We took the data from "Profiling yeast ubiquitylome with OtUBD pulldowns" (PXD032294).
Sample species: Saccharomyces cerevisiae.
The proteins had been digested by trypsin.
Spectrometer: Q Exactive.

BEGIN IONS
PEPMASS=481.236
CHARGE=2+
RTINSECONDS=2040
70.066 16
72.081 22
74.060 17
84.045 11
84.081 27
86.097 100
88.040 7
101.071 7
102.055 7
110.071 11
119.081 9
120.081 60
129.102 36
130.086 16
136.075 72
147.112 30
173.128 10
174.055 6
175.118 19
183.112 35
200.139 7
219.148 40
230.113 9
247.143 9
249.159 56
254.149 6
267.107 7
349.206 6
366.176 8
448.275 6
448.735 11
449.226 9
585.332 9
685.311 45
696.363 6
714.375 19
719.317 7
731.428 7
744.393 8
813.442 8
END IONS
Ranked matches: {"YISSSNYK": "90%"}
PTMs: none | Theoretical neutral mass: 960.4553 Da | Cleavages seen: 2 of 7 | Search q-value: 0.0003 | Protein: Nicotinate phosphoribosyltransferase (NPT1, P39683) | Protein's organism: Saccharomyces cerevisiae | Observed mass: 960.457 Da
Peaks accounted for:
86.097 imm. L/I
136.075 imm. Y
249.159 a2
685.311 y6
129.102 y1-H2O
147.112 y1
84.081 imm. K-NH3
130.086 y1-NH3